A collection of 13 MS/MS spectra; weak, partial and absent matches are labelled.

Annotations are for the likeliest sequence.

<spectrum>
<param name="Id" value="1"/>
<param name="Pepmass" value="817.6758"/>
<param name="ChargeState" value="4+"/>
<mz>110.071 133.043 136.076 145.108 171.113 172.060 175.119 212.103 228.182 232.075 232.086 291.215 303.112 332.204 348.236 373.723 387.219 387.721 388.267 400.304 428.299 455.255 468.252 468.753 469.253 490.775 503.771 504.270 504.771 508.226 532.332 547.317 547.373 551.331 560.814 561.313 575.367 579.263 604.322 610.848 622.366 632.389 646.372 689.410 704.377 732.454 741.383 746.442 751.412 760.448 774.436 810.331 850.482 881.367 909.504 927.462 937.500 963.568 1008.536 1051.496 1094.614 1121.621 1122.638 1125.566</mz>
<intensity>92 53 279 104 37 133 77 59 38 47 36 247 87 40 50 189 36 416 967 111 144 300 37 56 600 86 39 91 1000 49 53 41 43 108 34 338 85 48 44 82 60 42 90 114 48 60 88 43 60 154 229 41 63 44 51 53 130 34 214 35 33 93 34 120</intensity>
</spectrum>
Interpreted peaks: b7^2 (504.771); y2 (388.267); b6^2 (469.253); b5^2 (387.721); b8^2 (561.313); Imm-Y (136.076); y1 (291.215); b5 (774.436); b7 (1008.536); b6 (937.500); y3 (551.331); intact tag (145.108); b8 (1121.621); Imm-H (110.071); b4 (646.372); int. AAC(cam) (303.112); b9^2 (610.848); y6 (850.482); y4 (622.366); y5 (751.412); b2 (532.332); Imm-C(cam) (133.043); a6 (909.504); int. AC(cam) (232.075); a5 (746.442); int. VA (171.113); y7 (963.568); y8 (1094.614)
First choice: (itraq4)-K(itraq4)DGGQYALVAAC(cam)AAGGQGHAMIVEAYPK(itraq4) with an M+2 precursor (95%)
Residues the ladder does not order: K1-D2, A10-A20

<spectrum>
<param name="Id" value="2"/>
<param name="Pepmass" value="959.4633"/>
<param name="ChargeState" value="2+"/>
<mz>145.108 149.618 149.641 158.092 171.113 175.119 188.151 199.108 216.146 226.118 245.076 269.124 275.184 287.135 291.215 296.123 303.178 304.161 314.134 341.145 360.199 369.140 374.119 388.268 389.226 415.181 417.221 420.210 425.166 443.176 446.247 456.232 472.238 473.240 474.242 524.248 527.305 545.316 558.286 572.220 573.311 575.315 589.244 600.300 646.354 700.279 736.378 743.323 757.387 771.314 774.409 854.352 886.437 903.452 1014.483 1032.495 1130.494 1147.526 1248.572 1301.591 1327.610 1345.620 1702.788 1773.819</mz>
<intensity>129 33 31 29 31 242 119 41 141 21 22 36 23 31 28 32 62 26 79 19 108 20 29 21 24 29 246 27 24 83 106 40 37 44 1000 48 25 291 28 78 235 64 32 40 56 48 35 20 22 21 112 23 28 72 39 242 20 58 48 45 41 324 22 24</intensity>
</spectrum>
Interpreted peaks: b5 (474.242); y12 (1345.620); a6 (545.316); b4 (417.221); y9 (1032.495); y1 (175.119); b6 (573.311); b1 (216.146); intact tag (145.108); a1 (188.151); y7 (774.409); b3 (360.199); a5 (446.247); int. PTDE (443.176); int. PTD (314.134); int. PTDEE (572.220); y8 (903.452); y5 (575.315); b2 (303.178); y10 (1147.526); y6 (646.354); int. PTDEEQ (700.279); y11 (1248.572); int. PT (199.108); y12-H2O (1327.610); b5-H2O (456.232); y9-H2O (1014.483); int. PTD-H2O (296.123); int. GL (171.113); y2-NH3 (287.135); int. DEE (374.119); y1-NH3 (158.092); b9 (886.437); y5-NH3 (558.286); y2 (304.161); a4 (389.226); a2 (275.184); y17 (1702.788); int. DE (245.076); y7-NH3 (757.387); y10-NH3 (1130.494)
First choice: (itraq4)-ASGGGVPTDEEQATGLER (99%)
Precursor error: -4.0 ppm
Specificity: one end was not made by the enzyme
Residues the ladder does not order: T14-L16

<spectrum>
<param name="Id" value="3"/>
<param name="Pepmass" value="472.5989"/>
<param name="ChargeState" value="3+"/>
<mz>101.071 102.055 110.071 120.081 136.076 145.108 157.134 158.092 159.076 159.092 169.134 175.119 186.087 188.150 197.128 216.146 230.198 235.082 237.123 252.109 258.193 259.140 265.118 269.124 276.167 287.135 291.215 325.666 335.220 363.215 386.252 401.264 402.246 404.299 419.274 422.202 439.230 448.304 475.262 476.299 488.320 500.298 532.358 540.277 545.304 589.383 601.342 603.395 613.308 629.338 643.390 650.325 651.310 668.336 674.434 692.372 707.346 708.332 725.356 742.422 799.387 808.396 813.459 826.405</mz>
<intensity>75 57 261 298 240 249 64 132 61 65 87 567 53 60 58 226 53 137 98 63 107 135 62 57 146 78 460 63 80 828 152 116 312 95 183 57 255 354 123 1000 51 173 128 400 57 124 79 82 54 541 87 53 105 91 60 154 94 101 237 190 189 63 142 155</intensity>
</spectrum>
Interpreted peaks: b3 (476.299); b2 (363.215); y1 (175.119); y4 (540.277); a3 (448.304); Imm-F (120.081); y3 (439.230); intact tag (145.108); Imm-Y (136.076); y6 (725.356); b1 (216.146); y7 (826.405); y2 (276.167); y2-NH3 (259.140); y1-NH3 (158.092); b4 (589.383); y5-NH3 (651.310); y6-NH3 (708.332); int. TY-CO (237.123); y6-H2O (707.346); y5 (668.336); a2 (335.220); int. TGQ (287.135); Imm-Q (101.071); y5-H2O^2 (325.666); y7-H2O (808.396); int. TY (265.118); int. TG (159.076); a1 (188.150); y3-NH3 (422.202); int. TGQ-H2O (269.124); y5-H2O (650.325); int. GQ (186.087)
First choice: (itraq4)-AFIITGQTYTR with an M+1 precursor (99%)
Residues the ladder does not order: none

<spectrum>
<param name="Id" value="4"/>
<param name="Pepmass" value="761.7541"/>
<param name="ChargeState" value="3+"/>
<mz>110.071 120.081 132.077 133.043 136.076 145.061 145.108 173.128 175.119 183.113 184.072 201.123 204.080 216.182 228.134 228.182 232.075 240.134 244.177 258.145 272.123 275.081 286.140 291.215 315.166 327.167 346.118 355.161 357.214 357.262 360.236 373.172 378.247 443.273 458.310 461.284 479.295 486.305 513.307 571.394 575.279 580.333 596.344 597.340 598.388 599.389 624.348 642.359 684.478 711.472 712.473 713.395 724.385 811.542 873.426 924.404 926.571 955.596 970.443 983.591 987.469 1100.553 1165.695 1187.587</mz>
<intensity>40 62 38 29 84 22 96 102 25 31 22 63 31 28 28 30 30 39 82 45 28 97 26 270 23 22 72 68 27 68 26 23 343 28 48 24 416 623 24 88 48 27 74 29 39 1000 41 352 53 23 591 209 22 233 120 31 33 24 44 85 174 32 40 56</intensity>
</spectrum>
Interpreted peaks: b4 (599.389); b3 (486.305); b5 (712.473); y3 (479.295); y4 (642.359); y2 (378.247); y1 (291.215); b6 (811.542); y5 (713.395); y7 (987.469); y6 (873.426); int. IS-CO (173.128); int. NC(cam) (275.081); intact tag (145.108); a4 (571.394); b8 (983.591); Imm-Y (136.076); b1 (244.177); int. NC(cam)A (346.118); b2 (357.262); int. IS (201.123); y9 (1187.587); a5 (684.478); a3 (458.310); int. GIS (258.145); y7-NH3 (970.443); y4-H2O (624.348); b10-H2O (1165.695); int. GIS-H2O (240.134); b7 (926.571); y8 (1100.553); int. C(cam)A-CO (204.080); int. IS-H2O (183.113); int. C(cam)A (232.075); Imm-C(cam) (133.043); int. VN(deam)G (272.123); int. IN (228.134); a1 (216.182); y2-H2O (360.236); int. N(deam)GI (286.140); a8 (955.596); y3-H2O (461.284); int. SIN (315.166); int. N(deam)GIS (373.172)
First choice: (itraq4)-VLELIVN(deam)GISINC(cam)AYTSK(itraq4) (99%)
Precursor error: -1.3 ppm
Residues the ladder does not order: none

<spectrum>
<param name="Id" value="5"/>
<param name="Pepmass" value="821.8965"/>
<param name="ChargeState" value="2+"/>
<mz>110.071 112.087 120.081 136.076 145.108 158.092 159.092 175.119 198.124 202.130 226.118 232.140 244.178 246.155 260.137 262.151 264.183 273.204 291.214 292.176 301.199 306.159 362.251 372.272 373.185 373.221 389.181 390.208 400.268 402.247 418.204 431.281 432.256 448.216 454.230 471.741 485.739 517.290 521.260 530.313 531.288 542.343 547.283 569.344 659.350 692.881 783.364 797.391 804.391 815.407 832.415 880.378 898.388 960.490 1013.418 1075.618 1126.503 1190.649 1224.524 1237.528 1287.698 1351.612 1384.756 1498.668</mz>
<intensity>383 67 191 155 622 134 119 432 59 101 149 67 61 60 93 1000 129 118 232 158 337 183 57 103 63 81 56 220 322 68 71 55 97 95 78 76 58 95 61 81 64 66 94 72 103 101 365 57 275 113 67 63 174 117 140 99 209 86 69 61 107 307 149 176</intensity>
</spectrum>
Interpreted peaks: y2 (262.151); intact tag (145.108); y1 (175.119); y7 (783.364); y12 (1351.612); y10 (1126.503); Imm-F (120.081); y8 (898.388); b1 (292.176); y9 (1013.418); y1-NH3 (158.092); a1 (264.183); b3 (517.290); y4 (448.216); int. PQLD (454.230); Imm-R-NH3 (112.087); y8-H2O (880.378); y11-NH3 (1237.528)
First choice: (itraq4)-FPQLDDTSFAN(deam)SR (99%)
Precursor error: +1.7 ppm
Residues the ladder does not order: P2-Q3, T7-F9, A10-N11

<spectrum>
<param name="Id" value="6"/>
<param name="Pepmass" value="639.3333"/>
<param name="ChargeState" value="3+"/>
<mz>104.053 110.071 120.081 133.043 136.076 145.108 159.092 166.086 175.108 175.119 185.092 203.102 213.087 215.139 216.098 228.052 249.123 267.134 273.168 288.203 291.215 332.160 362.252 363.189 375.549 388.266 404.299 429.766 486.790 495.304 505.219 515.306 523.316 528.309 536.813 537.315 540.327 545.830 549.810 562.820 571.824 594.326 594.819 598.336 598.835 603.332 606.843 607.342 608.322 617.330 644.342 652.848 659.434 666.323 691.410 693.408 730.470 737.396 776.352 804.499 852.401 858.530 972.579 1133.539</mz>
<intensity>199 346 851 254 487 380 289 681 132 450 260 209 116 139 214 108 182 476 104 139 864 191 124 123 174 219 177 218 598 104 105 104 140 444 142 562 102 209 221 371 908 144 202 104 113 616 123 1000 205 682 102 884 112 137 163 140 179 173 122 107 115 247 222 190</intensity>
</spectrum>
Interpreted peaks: b9^2 (652.848); Imm-F (120.081); b8^2 (617.330); y1 (166.086); b6^2 (486.790); b7^2 (537.315); y2 (267.134); b7-H2O^2 (528.309); intact tag (145.108); Imm-C(cam) (133.043); b5 (858.530); b6 (972.579); b5^2 (429.766); b8-H2O^2 (608.322); Imm-M (104.053); y2-H2O (249.123); b4 (730.470); b3 (659.434)
First choice: (itraq4)-LK(itraq4)EAQNTC(cam)AMLTTF (99%)
Precursor error: -0.3 ppm
Specificity: one end was not made by the enzyme
Residues the ladder does not order: L1-E3, M10-T12

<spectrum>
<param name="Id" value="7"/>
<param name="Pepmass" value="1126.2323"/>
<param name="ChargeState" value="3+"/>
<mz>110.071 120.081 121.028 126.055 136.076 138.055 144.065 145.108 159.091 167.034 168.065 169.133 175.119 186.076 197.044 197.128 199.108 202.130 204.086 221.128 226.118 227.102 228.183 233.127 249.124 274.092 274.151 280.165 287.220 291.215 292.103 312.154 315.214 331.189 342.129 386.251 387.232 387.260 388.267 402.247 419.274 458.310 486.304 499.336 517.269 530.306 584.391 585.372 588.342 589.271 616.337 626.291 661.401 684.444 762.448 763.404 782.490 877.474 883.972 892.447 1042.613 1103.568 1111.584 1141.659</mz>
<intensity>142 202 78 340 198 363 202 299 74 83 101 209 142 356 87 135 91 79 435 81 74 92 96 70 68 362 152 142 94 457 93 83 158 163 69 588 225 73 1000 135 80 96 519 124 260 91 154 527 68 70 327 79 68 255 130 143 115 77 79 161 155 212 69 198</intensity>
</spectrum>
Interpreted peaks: b4 (585.372); b3 (486.304); y1 (291.215); intact tag (145.108); b5 (684.444); b2 (387.232); y8 (1103.568); Imm-F (120.081); Imm-Y (136.076); b1 (274.151); y2-NH3 (402.247); y5 (762.448); a3 (458.310); y3-H2O (530.306); y2 (419.274); y6 (877.474); int. PED (342.129); y4 (661.401)
First choice: (itraq4)-ELVVVYGTTENSPVTFMNFPEDTLEQK(itraq4) with an M+1 precursor (45%); else (itraq4)-ELVVVYGTTEN(deam)SPVTFMNFPEDTLEQK(itraq4) (30%); else (itraq4)-ELVVVYGTTENSPVTFMN(deam)FPEDTLEQK(itraq4) (15%)

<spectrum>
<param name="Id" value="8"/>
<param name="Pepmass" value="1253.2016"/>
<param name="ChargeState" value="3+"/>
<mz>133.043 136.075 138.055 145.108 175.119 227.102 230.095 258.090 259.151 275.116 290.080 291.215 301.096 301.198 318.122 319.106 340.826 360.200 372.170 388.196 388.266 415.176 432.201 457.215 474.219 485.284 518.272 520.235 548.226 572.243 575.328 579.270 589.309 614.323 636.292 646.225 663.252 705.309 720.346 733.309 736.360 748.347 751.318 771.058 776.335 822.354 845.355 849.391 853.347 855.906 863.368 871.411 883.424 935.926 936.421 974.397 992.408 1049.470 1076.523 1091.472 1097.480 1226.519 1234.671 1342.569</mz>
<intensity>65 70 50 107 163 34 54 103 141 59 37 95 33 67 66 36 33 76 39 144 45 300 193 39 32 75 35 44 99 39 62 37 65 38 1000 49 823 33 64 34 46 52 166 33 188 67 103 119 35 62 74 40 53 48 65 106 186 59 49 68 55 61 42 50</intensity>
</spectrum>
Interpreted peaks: y5 (636.292); b4 (663.252); y3-NH3 (415.176); y3 (432.201); b5 (776.335); b7 (992.408); y6 (751.318); y1 (175.119); b2 (388.196); b1 (259.151); intact tag (145.108); b7-H2O (974.397); b6-H2O (845.355); int. C(cam)P (258.090); b3 (548.226); a2 (360.200); int. PK(itraq4)D (485.284); b6 (863.368); Imm-Y (136.075); b8 (1091.472); y7 (822.354); y2-NH3 (318.122); Imm-C(cam) (133.043); y14^2 M+1 (936.421); y13^2 (855.906); y10 (1226.519); y9 (1097.480); int. C(cam)P-CO (230.095); b4-NH3 (646.225); y14^2 (935.926); a3 (520.235); int. PEC(cam)PK(itraq4)D (871.411); int. PK(itraq4)DE (614.323); y4 (579.270); int. EC(cam) (290.080); int. C(cam)TG (319.106); int. PE (227.102); int. C(cam)TG-H2O (301.096)
First choice: (itraq4)-NEC(cam)DISEVC(cam)TGYSPEC(cam)PK(itraq4)DEFQAN(deam)GFPC(cam)R with an M+2 precursor (90%)
Residues the ladder does not order: C9-E15, P17-D19, F21-Q22, P27-C28

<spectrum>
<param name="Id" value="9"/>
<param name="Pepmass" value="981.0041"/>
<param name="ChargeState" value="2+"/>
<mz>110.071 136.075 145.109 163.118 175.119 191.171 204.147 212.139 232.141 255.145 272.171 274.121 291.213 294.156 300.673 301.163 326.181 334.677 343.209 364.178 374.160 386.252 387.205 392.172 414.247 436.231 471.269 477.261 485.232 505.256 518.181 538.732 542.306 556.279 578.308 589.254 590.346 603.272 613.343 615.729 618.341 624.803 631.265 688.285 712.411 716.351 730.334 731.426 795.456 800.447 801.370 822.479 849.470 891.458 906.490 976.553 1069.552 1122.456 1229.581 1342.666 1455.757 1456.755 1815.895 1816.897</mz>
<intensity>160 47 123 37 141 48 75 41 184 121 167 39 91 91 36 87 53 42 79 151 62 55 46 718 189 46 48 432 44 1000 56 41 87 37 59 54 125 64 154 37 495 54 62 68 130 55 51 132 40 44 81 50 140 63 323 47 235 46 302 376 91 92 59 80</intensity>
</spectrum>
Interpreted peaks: b3 (505.256); b2 (392.172); b4 (618.341); a3 (477.261); y12 (1342.666); y9 (906.490); y11 (1229.581); y10 (1069.552); b1 (232.141); y2 (272.171); Imm-H (110.071); y6 (613.343); a2 (364.178); y1 (175.119); y8 (849.470); b5 (731.426); y7 (712.411); a4 (590.346); intact tag (145.109); y2-NH3 (255.145); y13 M+1 (1456.755); int. GHV (294.156); y13 (1455.757); y5 (542.306); y3 (343.209); a1 (204.147); b6 (891.458); b2-H2O (374.160); int. C(cam)YGH (518.181); b9^2 (624.803); y3-NH3 (326.181); y4 (471.269); Imm-Y (136.075); int. C(cam)LI (387.205); int. C(cam)L (274.121)
First choice: (itraq4)-SC(cam)LILC(cam)YGHVAAQAPR with an M+1 precursor (99%)
Residues the ladder does not order: none

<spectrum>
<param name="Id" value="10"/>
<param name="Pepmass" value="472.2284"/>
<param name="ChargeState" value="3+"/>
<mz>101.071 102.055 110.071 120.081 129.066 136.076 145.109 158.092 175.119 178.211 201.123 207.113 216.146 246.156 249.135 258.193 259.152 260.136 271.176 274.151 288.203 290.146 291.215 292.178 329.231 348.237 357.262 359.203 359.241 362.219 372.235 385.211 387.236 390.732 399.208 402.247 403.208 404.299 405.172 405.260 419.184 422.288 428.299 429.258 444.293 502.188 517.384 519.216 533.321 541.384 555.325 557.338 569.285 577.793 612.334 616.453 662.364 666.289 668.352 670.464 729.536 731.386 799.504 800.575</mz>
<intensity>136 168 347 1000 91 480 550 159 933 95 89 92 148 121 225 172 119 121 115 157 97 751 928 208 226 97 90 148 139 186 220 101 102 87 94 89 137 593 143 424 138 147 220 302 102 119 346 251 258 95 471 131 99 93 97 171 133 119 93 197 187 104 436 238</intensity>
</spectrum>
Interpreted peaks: Imm-F (120.081); y1 (175.119); y2 (290.146); intact tag (145.109); b2 (405.260); b3 (533.321); y4 (519.216); b1 (292.178); Imm-E (102.055); y1-NH3 (158.092); y3 (405.172); Imm-Q (101.071); b4 (662.364); y5 (666.289); y4-NH3 (502.188); b5-H2O (731.386)
First choice: (itraq4)-FLQESFNN(deam)DR (99%)
Precursor error: -0.9 ppm
Residues the ladder does not order: none

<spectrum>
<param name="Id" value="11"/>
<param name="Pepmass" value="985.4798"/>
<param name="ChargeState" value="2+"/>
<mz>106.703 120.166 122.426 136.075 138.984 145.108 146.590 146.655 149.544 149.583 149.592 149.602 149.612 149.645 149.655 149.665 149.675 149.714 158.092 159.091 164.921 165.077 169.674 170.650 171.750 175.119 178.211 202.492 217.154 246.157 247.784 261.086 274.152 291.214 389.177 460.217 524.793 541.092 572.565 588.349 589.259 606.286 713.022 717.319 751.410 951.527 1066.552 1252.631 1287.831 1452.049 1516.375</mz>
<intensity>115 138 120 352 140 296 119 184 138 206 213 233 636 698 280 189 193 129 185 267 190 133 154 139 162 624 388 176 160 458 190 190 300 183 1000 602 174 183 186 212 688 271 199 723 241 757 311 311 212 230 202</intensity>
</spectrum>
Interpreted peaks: b2 (389.177); y9 (951.527); b5 (717.319); b4 (589.259); y1 (175.119); b3 (460.217); a1 (246.157); Imm-Y (136.075); y11 (1252.631); y10 (1066.552); b1 (274.152); intact tag (145.108); Imm-W (159.091); y7 (751.410); y6 (588.349); y1-NH3 (158.092)
First choice: (itraq4)-EDAEQWDSLYAALASR with an M+1 precursor (99%)
Residues the ladder does not order: S8-L9, A11-S15

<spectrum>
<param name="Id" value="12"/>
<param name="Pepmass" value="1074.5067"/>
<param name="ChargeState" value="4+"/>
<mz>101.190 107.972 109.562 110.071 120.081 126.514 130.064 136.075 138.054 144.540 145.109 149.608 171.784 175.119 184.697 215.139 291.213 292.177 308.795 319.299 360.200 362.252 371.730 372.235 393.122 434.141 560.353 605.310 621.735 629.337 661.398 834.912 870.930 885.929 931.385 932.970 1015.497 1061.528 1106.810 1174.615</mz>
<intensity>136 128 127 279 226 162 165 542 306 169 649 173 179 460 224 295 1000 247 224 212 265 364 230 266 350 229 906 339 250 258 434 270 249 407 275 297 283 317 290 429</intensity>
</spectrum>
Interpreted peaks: y1 (291.213); y4 (560.353); intact tag (145.109); Imm-Y (136.075); y5 (661.398); b10 (1174.615); y2 (362.252); b5 (605.310); b9 (1061.528); b16-H2O^2 (932.970); int. TL (215.139); b17^2 (1015.497); Imm-H (110.071); b14^2 (834.912); b2 (360.200)
First choice: (itraq4)-SQSTGSLQQLPHMETLM(ox)VLC(cam)YSIMEN(deam)TC(cam)TMTPTAK(itraq4) with an M+1 precursor (70%); else (itraq4)-SQSTGSLQQLPHMETLM(ox)VLC(cam)YSIMENTC(cam)TMTPTAK(itraq4) with an M+2 precursor (15%); else none of these (15%)

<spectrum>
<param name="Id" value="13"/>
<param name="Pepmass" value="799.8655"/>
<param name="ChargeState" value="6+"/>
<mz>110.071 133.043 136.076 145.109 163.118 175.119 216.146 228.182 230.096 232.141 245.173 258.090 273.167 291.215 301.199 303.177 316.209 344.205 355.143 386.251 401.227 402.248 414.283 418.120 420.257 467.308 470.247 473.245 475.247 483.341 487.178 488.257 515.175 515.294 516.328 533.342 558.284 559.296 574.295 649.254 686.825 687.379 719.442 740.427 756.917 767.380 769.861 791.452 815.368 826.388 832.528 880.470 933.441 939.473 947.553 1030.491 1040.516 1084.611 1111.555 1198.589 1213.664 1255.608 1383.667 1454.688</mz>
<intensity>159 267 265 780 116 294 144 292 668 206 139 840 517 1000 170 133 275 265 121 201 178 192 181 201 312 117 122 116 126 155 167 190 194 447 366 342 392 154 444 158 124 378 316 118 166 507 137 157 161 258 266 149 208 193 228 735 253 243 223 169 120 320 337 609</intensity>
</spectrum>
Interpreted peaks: y1 (291.215); intact tag (145.109); y7 (1030.491); b7^2 (558.284); y3 (516.328); Imm-C(cam) (133.043); y6 (933.441); b1 (232.141); int. PC(cam)C(cam) (418.120); int. PC(cam)C(cam)P (515.175); y2-NH3 (402.248); a2 (301.199); y10^2 (756.917); b11^2 (815.368); b4 (649.254); int. PLK(itraq4) (483.341); b9^2 (686.825); int. C(cam)PP (355.143); int. PC(cam)PLK(itraq4) (740.427); int. PPK(itraq4) (467.308)
First choice: (itraq4)-SPC(cam)C(cam)PPK(itraq4)PC(cam)PC(cam)PPPC(cam)PC(cam)PC(cam)PATC(cam)PC(cam)PLK(itraq4)PPC(cam)C(cam)PQK(itraq4) with an M+1 precursor (90%)
Residues the ladder does not order: P2-C4, P5-K7, P8-C9, P10-C11, P12-C25, P26-K28, P30-C32, P33-Q34

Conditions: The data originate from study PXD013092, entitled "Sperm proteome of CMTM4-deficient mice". Sample source (organism): Mus musculus. Cmtm4 knockout mice made by CRISPR-Cas9 show male infertility. Sperm proteins from pooled knockout and wild-type mice were compared by iTRAQ-labelled quantitative proteomics. The sample: material: sperm; itraq mix: Cmtm4 knockout and wild type. Enzyme: trypsin. Spectrometer: Q Exactive.